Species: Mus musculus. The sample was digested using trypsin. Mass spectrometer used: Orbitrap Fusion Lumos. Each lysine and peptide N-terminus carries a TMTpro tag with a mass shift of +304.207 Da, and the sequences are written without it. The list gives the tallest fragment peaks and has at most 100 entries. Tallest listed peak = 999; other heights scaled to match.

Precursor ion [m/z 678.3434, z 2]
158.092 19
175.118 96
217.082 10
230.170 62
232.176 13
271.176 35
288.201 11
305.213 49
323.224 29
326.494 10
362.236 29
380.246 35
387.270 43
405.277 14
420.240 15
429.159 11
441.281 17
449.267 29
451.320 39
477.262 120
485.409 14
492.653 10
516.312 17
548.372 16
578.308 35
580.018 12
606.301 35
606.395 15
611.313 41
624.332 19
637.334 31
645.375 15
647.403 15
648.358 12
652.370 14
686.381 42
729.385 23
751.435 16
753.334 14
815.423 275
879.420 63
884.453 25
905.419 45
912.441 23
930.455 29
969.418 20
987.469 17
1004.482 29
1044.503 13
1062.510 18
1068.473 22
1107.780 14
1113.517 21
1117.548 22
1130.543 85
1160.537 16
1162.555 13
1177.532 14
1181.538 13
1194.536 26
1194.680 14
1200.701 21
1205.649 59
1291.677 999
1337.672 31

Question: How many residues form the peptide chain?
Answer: Its length is 9 residues.

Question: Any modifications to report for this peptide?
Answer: Yes, report deamidation on N2 and oxidation on M4.

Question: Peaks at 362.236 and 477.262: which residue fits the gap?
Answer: The gap is 115.026, which matches asparagine (N) with deamidation, residue mass 115.027.

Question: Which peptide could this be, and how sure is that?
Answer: GN[+0.9840]EM[+15.9949]SEVLR
ID confidence: 99%

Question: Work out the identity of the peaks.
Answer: 158.092 is y1-NH3 | 175.118 is y1 | 271.176 is y2-NH3 | 288.201 is y2 | 305.213 is whole tag | 362.236 is b1 | 387.270 is y3 | 449.267 is a2 | 477.262 is b2 | 516.312 is y4 | 578.308 is a3 | 606.301 is b3 | 686.381 is y6-CH4SO | 753.334 is b4 | 815.423 is y7-CH4SO | 879.420 is y7 | 905.419 is b6-CH4SO | 930.455 is y8-CH4SO | 969.418 is b6 | 1004.482 is b7-CH4SO | 1068.473 is b7

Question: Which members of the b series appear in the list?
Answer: b1, b2, b3, b4, b6 and b7.

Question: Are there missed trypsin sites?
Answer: Zero.